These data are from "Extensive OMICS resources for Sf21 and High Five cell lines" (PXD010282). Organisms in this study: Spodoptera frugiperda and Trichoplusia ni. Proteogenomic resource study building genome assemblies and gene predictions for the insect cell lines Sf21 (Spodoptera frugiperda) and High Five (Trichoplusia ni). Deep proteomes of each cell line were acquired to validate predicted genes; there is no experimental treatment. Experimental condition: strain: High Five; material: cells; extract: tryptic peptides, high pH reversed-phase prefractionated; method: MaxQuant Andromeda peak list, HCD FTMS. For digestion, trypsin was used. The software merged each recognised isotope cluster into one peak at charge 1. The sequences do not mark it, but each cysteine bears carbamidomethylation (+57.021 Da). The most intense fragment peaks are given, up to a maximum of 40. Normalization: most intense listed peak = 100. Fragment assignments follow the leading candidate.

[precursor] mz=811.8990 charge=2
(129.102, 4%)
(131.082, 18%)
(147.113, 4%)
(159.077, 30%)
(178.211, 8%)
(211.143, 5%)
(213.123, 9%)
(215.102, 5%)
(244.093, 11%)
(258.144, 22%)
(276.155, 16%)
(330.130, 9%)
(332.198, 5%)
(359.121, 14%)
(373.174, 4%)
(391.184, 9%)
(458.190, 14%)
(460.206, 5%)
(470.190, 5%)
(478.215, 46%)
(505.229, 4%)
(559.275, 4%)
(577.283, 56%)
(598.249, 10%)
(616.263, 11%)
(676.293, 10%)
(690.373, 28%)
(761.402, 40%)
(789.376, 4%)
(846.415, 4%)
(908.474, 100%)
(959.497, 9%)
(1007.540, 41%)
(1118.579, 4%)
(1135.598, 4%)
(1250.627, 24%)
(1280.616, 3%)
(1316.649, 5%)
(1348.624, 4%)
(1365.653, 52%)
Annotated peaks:
| m/z | ion |
|---|---|
| 129.102 | y1-H2O |
| 131.082 | a2 |
| 147.113 | y1 |
| 159.077 | b2 |
| 215.102 | int. VD |
| 244.093 | int. DQ |
| 258.144 | b3 |
| 276.155 | y2 |
| 330.130 | int. VDD |
| 332.198 | int. FAI |
| 359.121 | int. DDQ |
| 373.174 | b4 |
| 391.184 | y3 |
| 458.190 | int. VDDQ |
| 460.206 | y4-H2O |
| 470.190 | b5-H2O |
| 478.215 | y4 |
| 559.275 | y5-H2O |
| 577.283 | y5 |
| 598.249 | b6-H2O |
| 616.263 | b6 |
| 690.373 | y6 |
| 761.402 | y7 |
| 908.474 | y8 |
| 1007.540 | y9 |
| 1118.579 | y10-NH3 |
| 1135.598 | y10 |
| 1250.627 | y11 |
| 1348.624 | y12-NH3 |
| 1365.653 | y12 |
Ranked matches: {"SAVDDQVFAIVSDEK": "99%"}
Modified residues: none | Bonds covered: 13 of 14 | Species: Trichoplusia ni | Order not shown by the fragments: S1-A2